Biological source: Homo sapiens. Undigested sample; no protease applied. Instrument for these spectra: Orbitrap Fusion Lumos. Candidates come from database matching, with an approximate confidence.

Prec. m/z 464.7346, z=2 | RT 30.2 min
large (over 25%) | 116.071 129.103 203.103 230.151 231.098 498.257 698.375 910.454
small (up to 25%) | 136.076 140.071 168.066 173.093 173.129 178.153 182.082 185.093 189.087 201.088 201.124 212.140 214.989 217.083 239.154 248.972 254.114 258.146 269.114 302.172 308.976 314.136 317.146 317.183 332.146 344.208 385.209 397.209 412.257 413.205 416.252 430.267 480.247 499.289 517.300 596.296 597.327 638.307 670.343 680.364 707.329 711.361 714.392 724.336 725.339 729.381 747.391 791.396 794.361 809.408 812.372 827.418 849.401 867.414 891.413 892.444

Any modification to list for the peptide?
Negative.

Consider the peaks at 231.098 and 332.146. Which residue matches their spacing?
The interval measures 101.048 and matches threonine (T), residue mass 101.048.

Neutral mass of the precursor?
927.455 Da, where the mass equals 2 times (m/z − 1.00728).

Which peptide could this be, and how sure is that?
{"TETVTKSY": "near certain, 99%"}

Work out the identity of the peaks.
  136.076 imm(Y)
  173.129 int. TV-CO
  182.082 y1
  201.124 int. TV
  203.103 a2
  212.140 int. TK-H2O
  230.151 int. TK
  231.098 b2
  269.114 y2
  302.172 int. TVT
  314.136 b3-H2O
  317.183 int. TKS
  332.146 b3
  397.209 y3
  413.205 b4-H2O
  416.252 int. VTKS
  430.267 int. TVTK
  480.247 y4-H2O
  498.257 y4
  597.327 y5
  680.364 y6-H2O
  698.375 y6
  729.381 b7-H2O
  747.391 b7
  809.408 y7-H2O
  827.418 y7

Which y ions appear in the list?
y1, y2, y3, y4, y5, y6 and y7.

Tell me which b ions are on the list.
b2, b3 and b7.

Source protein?
Caldesmon (CALD1, Q05682), residues 165 to 172.